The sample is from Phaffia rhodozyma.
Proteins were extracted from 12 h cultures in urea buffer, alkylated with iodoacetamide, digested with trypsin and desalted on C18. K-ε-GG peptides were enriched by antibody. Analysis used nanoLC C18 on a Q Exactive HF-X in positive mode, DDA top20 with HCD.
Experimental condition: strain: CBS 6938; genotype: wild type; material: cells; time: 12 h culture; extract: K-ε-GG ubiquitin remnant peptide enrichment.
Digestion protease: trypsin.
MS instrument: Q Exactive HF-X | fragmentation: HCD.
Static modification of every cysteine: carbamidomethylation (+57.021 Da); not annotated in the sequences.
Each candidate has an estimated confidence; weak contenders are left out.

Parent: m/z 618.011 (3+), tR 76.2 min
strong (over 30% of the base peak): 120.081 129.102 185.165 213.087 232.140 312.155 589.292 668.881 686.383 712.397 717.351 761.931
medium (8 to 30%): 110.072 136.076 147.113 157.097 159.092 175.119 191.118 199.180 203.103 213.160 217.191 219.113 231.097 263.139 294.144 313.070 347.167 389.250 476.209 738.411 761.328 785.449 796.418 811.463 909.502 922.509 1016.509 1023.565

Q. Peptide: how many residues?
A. It has 16 residues.

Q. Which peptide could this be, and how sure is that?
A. ETVVSSLLTHVPAEK(+114.04)K [99%]

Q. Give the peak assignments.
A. y5 (686.383), y12^2 (712.397), b3-18 (312.155), y13^2 (761.931), b2-18 (213.087), y11^2 (668.881), y1-18 (129.102), y1 (147.113), y2 (389.250), y6 (785.449), y8 (1023.565), y14^2 (811.463), b2 (231.097), immonium H (110.072), y7 (922.509), a2 (203.103)